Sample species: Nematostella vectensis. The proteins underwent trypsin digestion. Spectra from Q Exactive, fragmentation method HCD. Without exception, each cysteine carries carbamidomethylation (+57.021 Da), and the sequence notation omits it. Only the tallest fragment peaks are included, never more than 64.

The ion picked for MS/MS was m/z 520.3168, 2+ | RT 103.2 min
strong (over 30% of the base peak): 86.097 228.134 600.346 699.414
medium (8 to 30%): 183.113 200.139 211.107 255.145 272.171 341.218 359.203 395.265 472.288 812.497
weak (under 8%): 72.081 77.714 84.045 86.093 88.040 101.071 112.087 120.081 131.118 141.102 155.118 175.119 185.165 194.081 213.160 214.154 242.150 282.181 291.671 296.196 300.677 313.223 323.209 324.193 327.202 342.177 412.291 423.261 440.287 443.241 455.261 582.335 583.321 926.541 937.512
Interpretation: LNLVQISPR (high)
Chemical formula: C46H82N14O13; Calculated mass: 1038.6186 Da; Error: +0.5 ppm; Share of listed intensity explained: 90%; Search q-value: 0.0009; Protein match: Vitellogenin (NEMVEDRAFT_v1g205229, A7S177); Residues: 208-216; Specificity: one end was not made by the enzyme; Order not shown by the fragments: none
Ions assigned:
y1	175.12
y2	272.17
y3	359.20
y4	472.29
y5	600.35
y5 2+	300.68
y6	699.41
y7	812.50
y8	926.54
b2	228.13
b3	341.22
b4	440.29
y2-NH3	255.15
y3-NH3	342.18
y4-NH3	455.26
y5-H2O	582.34
y5-NH3	583.32
y5-H2O 2+	291.67
b2-NH3	211.11
b3-H2O	323.21
b3-NH3	324.19
b4-NH3	423.26
a2	200.14
a3	313.22
a4	412.29
int. LV-CO	185.17
int. LV	213.16
int. QI-CO	214.15
int. QI	242.15
int. NLV	327.20
imm V	72.08
imm Q-NH3	84.05
imm L/I	86.10
imm Q	101.07
imm R-NH3	112.09